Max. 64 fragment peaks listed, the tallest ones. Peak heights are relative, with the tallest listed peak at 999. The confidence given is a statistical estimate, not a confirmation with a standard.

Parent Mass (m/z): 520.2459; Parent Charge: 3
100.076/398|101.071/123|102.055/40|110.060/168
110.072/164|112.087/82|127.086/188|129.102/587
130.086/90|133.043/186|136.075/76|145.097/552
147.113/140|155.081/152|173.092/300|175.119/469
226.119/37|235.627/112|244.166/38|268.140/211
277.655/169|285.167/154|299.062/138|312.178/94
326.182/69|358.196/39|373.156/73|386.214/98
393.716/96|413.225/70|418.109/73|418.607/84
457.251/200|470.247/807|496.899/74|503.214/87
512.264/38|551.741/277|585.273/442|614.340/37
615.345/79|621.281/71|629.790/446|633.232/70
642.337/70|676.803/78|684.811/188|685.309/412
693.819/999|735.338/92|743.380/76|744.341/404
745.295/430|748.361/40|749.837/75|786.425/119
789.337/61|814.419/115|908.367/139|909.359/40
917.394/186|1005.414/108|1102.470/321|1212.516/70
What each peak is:
175.119 → y1 +R
312.178 → y2 +H
413.225 → y3 +T
470.247 → y4 +G
235.627 → y4^2
585.273 → y5 +D
373.156 → y6^2 +C(cam)
908.367 → y7 +Y
1005.414 → y8 +P
503.214 → y8^2
1102.470 → y9 +P
551.741 → y9^2
629.790 → y10^2 +R
693.819 → y11^2 +Q
744.341 → y12^2 +T
173.092 → b2 +AT
457.251 → b4 +QR
277.655 → b5^2 +P
326.182 → b6^2 +P
814.419 → b7 +Y
621.281 → y10-17^2
684.811 → y11-18^2
685.309 → y11-17^2
735.338 → y12-18^2
155.081 → b2-18
145.097 → a2
786.425 → a7
285.167 → int(QR)
386.214 → int(TQR)
633.232 → int(PPYC(cam)D)
101.071 → imm. Q
110.072 → imm. H
112.087 → imm. R-17
133.043 → imm. C(cam)
136.075 → imm. Y
Assignment: ATQRPPYC(cam)DGTHR
Assignment confidence: 0.99
Alternative assignments: none close
Calculated mass: 1557.7107 Da
Backbone bonds with an ion: 12 of 12
Protein's organism: Homo sapiens
Residues the ladder does not order: none

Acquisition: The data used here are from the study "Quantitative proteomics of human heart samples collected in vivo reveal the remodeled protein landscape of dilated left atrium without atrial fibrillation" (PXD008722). Sample from Homo sapiens. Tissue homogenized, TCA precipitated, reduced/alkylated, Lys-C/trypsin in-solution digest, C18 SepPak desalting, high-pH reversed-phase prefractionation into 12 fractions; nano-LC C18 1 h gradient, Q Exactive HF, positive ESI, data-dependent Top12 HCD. Sample details: material: right atrium biopsy; clinical group: mitral valve regurgitation; fraction: 6. Protein cleavage by trypsin. Method used for fragmentation: HCD.